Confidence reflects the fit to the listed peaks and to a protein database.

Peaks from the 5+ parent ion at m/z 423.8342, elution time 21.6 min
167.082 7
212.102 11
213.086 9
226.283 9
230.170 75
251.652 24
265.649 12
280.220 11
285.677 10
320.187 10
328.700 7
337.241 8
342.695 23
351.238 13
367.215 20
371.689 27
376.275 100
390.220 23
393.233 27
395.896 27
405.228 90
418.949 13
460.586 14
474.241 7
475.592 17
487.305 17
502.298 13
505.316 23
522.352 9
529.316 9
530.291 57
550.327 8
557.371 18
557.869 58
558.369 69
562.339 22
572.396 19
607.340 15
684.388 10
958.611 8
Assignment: (tmt)-YHPDK(tmt)NPNEGEK(tmt)
ID confidence: 0.99
Modified residues: a TMT 6/10/11-plex tag on the N-terminus, a TMT 6/10/11-plex tag on K5 and a TMT 6/10/11-plex tag on K12; Molecular formula: C85[13C]12H150N21[15N]3O28; Calculated monoisotopic mass: 2114.1365 Da; Explained intensity: 57%; Bonds covered: 9 of 11; Organism: Homo sapiens; Observed mass: 2114.135 Da; Order not fixed by the main ion series: P3-D4, P7-N8
Annotated peaks: 212.102 [int NP]; 213.086 [int PD]; 230.170 [cleaved tag]; 265.649 [b2^2]; 367.215 [b5^3]; 371.689 [b4^2]; 376.275 [y1]; 393.233 [b1]; 405.228 [b6^3]; 475.592 [b8^3]; 487.305 [y2-18]; 502.298 [a2]; 505.316 [y2]; 530.291 [b2]; 562.339 [y3]; 607.340 [b6^2]; 684.388 [int PDK(tmt)N]

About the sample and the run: Organism(s): Homo sapiens. Conditions of this sample: strain: SaOS-2; material: osteosarcoma cells; tmt mix: MST4 overexpression and empty vector control, three replicates each. The digestion used trypsin. Fragmentation: HCD; instrument: Orbitrap Fusion.